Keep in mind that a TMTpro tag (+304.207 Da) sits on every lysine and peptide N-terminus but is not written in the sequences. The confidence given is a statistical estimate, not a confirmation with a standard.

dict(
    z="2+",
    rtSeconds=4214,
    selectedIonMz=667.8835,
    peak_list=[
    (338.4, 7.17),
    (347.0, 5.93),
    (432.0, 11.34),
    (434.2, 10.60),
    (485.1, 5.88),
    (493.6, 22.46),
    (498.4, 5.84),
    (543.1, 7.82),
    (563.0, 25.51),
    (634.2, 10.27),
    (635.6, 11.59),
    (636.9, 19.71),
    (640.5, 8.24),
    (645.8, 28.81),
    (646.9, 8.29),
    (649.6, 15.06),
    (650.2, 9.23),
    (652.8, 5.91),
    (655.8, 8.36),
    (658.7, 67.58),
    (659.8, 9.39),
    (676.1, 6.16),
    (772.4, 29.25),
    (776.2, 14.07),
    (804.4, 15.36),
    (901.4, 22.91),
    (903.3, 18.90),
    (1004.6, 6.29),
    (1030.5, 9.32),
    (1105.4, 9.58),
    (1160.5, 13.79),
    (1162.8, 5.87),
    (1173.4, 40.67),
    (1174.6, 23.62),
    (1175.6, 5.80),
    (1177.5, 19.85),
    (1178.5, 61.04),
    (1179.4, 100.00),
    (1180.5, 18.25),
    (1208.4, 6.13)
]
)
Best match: EELQVTVGR 99%
Calculated mass: 1333.7526 Da
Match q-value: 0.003
Taxon: Homo sapiens
Order not shown by the fragments: L3-Q4, V7-G8
What each peak is:
y4	432.0
y7	772.4
y8	901.4
b1	434.2
b4	804.4
b5	903.3
b6	1004.6
b8	1160.5
precursor-H2O^2	658.7

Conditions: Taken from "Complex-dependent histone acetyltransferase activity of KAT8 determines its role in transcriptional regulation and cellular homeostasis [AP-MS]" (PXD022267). Organism(s): Homo sapiens. Digested with trypsin. The instrument was Orbitrap Fusion Lumos, and the fragmentation method was CID. Expect fragment mass errors of up to 0.5 m/z.